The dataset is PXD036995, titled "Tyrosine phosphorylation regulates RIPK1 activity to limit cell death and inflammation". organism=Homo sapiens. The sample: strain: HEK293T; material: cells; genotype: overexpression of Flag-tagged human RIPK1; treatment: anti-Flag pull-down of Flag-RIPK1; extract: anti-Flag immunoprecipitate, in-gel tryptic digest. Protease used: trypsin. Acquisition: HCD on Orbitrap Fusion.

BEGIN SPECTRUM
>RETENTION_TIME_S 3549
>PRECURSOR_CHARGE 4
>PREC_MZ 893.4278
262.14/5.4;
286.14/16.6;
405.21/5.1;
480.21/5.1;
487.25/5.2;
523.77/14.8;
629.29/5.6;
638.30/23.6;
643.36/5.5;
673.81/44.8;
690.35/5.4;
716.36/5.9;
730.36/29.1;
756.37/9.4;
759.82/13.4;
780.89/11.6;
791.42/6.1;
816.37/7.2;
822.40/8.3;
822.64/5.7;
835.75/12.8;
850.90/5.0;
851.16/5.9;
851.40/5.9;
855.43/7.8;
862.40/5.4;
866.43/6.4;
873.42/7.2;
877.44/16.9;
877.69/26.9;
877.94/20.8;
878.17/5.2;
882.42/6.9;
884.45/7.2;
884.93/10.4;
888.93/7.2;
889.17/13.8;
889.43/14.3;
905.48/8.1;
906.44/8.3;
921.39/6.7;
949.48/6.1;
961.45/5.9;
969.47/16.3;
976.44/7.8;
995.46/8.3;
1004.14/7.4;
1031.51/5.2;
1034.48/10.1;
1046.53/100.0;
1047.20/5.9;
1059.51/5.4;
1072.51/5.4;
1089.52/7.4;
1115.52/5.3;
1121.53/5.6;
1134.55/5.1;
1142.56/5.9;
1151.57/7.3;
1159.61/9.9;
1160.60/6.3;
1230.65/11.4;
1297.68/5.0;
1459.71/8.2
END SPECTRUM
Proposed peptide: GIDFKEDGNILGH[Carbamidomethyl]KLEYNYNSHNVYIM[Oxidation]ADK
Probability correct: 25%
Other candidates: GIDFKEDGNILGHK[Carbamidomethyl]LEYNYNSHNVYIM[Oxidation]ADK - 10%; another sequence or form - 65%
Too few site-determining ions to place the modification firmly.
Identified fragments (first sequence): y2+ (262.14), y4+ (480.21), y6+ (756.37), y7+ (855.43), y8+ (969.47), y16++ (995.46), y17++ (1059.51), y25+++ (1004.14), y28++++ (850.90), b3+ (286.14), b6+ (690.35), b8+ (862.40), b9+ (976.44), b10+ (1089.52), b21+++ (822.40), y8-CH4SO+ (905.48), b10-NH3+ (1072.51), precursor-CH4SO++++ (877.44), precursor-H2O++++ (888.93), precursor-NH3++++ (889.17), int. FKE (405.21), y28++++ M+1 (851.16), precursor-CH4SO++++ M+1 (877.69), precursor-CH4SO++++ M+2 (877.94), precursor-NH3++++ M+1 (889.43)